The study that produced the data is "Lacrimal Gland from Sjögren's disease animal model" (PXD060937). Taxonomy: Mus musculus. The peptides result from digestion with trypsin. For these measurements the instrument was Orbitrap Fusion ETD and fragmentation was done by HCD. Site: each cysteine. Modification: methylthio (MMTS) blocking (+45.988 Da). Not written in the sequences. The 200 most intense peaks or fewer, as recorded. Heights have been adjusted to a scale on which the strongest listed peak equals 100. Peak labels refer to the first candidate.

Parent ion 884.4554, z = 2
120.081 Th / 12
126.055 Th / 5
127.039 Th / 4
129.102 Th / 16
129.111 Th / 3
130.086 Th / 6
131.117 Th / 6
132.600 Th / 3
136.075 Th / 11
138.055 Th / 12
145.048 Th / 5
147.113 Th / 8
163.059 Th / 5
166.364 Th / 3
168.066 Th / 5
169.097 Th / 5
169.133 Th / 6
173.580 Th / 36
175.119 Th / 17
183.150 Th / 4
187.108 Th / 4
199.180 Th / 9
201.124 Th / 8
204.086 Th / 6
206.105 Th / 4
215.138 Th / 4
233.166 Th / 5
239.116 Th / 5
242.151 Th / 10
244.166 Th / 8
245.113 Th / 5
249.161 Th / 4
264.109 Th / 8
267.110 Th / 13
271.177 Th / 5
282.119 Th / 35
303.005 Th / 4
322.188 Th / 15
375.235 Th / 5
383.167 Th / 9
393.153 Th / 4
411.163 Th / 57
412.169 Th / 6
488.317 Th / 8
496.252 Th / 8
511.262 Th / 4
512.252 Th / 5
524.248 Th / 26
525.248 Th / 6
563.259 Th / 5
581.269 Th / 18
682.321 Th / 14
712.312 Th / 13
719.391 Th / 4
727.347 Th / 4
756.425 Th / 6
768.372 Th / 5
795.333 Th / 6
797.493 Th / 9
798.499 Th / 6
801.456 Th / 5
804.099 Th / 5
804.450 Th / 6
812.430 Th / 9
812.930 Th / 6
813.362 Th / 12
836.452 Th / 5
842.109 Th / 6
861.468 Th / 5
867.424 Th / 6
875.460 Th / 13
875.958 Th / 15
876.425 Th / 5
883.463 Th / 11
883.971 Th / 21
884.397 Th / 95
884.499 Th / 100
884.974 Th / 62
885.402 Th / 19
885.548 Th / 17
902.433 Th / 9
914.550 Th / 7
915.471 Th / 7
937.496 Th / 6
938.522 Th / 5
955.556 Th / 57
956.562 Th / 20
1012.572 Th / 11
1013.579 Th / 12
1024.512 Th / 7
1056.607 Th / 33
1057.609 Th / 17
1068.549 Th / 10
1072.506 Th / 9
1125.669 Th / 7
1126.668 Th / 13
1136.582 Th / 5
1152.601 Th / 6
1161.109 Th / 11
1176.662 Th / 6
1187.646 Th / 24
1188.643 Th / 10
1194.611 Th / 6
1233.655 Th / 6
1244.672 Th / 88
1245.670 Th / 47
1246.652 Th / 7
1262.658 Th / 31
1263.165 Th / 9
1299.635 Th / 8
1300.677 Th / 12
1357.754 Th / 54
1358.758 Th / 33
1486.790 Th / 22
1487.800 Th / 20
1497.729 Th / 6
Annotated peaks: 175.119: y1, 375.235: y3, 488.317: y4, 955.556: y8, 1056.607: y9, 1187.646: y10, 1244.672: y11, 1357.754: y12, 1486.790: y13, 812.430: y14^2, 282.119: b3, 411.163: b4, 524.248: b5, 581.269: b6, 712.312: b7, 813.362: b8, 512.252: b10^2, 271.177: y2-NH3, 938.522: y8-NH3, 264.109: b3-H2O, 393.153: b4-H2O, 563.259: b6-H2O, 383.167: a4, 496.252: a5, 875.460: precursor-H2O^2, 201.124: internal LS, 239.116: internal HE-CO, 242.151: internal LQ, 267.110: internal HE, 412.169: b4+i, 525.248: b5+i, 812.930: y14^2+i, 875.958: precursor-H2O^2+i, 956.562: y8+i, 1057.609: y9+i, 1188.643: y10+i, 1245.670: y11+i, 1358.758: y12+i, 1487.800: y13+i
Likeliest peptide: SGHELGMTPLQELSLR
Assignment confidence: 99%
Modified residues: none
Formula: C75H126N22O25S
Error: -1.3 ppm
Cleavages seen: 11 of 15
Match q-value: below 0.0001
Source protein: Brefeldin A-inhibited guanine nucleotide-exchange protein 2 (Arfgef2, A2A5R2)
Location: 552-567
Protein's organism: Mus musculus